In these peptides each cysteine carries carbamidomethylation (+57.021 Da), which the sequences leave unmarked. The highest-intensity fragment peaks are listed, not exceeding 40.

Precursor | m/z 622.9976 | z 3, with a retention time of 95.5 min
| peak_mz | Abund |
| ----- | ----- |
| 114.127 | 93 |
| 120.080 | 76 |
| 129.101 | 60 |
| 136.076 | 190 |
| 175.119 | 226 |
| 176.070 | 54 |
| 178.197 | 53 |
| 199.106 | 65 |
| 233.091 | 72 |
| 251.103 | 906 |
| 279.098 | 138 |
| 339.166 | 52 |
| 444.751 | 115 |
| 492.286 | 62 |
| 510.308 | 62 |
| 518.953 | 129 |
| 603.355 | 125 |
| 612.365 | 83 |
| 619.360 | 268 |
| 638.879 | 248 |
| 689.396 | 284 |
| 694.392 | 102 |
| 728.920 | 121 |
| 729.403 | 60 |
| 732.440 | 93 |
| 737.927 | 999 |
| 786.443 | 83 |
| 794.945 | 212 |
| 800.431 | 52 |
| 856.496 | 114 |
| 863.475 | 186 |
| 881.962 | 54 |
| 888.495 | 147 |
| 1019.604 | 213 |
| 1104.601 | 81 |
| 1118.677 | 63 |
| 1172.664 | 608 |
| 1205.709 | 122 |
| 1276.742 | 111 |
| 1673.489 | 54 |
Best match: DYNPTASVK(+28.03)MLPTFVR (highly likely)
Mods: dimethylation on K9
Molecular formula: C85H135N21O24S
Theoretical neutral mass: 1865.9710 Da
Mass error: +0.0 ppm
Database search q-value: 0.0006
Protein match: Hexokinase-1 (Hk1, P17710)
Position in protein: 110-125
Species: Mus musculus
Peak annotations: y1 = 175.119; y5 = 619.360; y6 = 732.440; y7 = 863.475; y8 = 1019.604; y8++ = 510.308; y9 = 1118.677; y10 = 1205.709; y10++ = 603.355; y11 = 1276.742; y11++ = 638.879; y12++ = 689.396; y13++ = 737.927; y13+++ = 492.286; y14++ = 794.945; b2 = 279.098; y13-H2O++ = 728.920; y13-NH3++ = 729.403; y14-NH3++ = 786.443; a2 = 251.103; PT internal = 199.106; Imm-F = 120.080; Imm-Y = 136.076

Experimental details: The sample comes from Mus musculus. The study asks which neuronal proteins are proteolytically processed during glutamate-induced excitotoxicity, using N-terminomics (TAILS) on cultured mouse cortical neurons. Untreated neurons and neurons treated with 100 µM glutamate, with or without 20 µM calpeptin, for 30 or 240 min were differentially dimethyl-labelled and combined 1:1, in three biological replicates. These runs appear to be fractions of a calpeptin plus glutamate, 240 min, replicate 3 mix. Sample conditions: strain: C57BL/6; material: primary cortical neurons (embryonic, 7 days in vitro); medium: neurobasal medium with B27; extract: N-terminal peptide enrichment (TAILS); fraction: fraction 2. Proteins were cut into peptides with trypsin. Instrument: LTQ Orbitrap (fragmentation by HCD).